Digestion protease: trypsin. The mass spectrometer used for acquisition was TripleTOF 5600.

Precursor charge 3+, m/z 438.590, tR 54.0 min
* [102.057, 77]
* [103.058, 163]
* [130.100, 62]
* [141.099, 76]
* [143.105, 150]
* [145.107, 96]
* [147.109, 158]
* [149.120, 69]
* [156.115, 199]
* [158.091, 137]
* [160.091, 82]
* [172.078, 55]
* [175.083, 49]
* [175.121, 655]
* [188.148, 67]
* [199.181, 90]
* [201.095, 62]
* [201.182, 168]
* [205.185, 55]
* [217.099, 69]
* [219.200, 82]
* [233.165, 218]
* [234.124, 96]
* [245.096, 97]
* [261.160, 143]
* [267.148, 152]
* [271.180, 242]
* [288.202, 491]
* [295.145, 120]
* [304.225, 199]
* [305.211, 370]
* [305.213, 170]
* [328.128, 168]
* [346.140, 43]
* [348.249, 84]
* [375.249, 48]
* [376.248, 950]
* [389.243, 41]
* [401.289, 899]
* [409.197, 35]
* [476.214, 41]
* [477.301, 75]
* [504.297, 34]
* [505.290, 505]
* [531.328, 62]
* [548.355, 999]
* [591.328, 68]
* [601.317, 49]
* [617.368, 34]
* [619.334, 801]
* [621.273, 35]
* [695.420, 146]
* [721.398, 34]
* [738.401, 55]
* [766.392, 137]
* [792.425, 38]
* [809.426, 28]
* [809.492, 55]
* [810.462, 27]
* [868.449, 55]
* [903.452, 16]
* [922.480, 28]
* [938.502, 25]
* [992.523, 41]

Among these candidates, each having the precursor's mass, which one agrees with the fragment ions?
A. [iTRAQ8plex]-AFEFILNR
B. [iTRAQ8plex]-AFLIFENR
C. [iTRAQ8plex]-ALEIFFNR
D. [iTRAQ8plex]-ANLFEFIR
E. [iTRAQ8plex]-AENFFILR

Choice E ([iTRAQ8plex]-AENFFILR).

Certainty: 99%
Fragment assignments: y1-NH3 = 158.091, y1 = 175.121, FI-CO internal = 233.165, FI internal = 261.160, FF-CO internal = 267.148, y2-NH3 = 271.180, y2 = 288.202, FF internal = 295.145, whole tag = 305.211, a1 = 348.249, b1 = 376.248, y3 = 401.289, a2 = 477.301, b2 = 505.290, y4-NH3 = 531.328, y4 = 548.355, b3-H2O = 601.317, b3 = 619.334, y5 = 695.420, a4 = 738.401, b4 = 766.392, y6-NH3 = 792.425, y7 = 938.502